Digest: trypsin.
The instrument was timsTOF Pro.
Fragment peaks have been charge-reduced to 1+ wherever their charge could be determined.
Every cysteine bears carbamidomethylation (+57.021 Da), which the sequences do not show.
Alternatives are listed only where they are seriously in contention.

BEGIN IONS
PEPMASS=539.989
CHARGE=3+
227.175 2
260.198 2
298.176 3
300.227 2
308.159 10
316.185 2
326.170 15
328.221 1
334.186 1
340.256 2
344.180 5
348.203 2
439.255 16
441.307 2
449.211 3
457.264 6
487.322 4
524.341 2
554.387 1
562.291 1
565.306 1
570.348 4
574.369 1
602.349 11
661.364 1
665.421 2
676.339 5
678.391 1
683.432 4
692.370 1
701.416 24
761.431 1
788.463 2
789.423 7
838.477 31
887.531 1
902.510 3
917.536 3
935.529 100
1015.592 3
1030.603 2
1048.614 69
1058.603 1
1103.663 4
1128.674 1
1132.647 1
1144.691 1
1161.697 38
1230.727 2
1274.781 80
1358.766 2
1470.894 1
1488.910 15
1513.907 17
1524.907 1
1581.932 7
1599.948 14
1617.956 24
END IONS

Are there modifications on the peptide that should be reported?
Yes; hydroxyisobutyrylation on K2.

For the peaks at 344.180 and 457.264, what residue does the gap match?
The interval measures 113.084 and matches leucine or isoleucine (L/I), residue mass 113.084.

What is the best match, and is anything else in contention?
EK(+86.04)LILPHVDVQLK 90%

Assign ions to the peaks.
227.175: internal LI, 260.198: y2, 300.227: internal K(+86.04)L-CO, 316.185: a2, 326.170: b2-H2O, 328.221: internal K(+86.04)L, 334.186: internal PHV, 340.256: internal LIL, 344.180: b2, 348.203: internal LPH, 439.255: b3-H2O, 441.307: internal K(+86.04)LI, 449.211: internal PHVD, 457.264: b3, 487.322: y4, 554.387: internal K(+86.04)LIL, 570.348: b4, 602.349: y5, 665.421: b5-H2O, 676.339: internal PHVDVQ, 683.432: b5, 701.416: y6, 838.477: y7, 917.536: b7, 935.529: y8, 1030.603: y9-H2O, 1048.614: y9, 1161.697: y10, 1274.781: y11, 1358.766: b11, 1470.894: y12-H2O, 1488.910: y12, 1617.956: prec

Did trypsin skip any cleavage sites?
The peptide contains none.

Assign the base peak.
The signal at m/z 935.529 corresponds to y8, namely the last 8 residues (PHVDVQLK), charge 1+.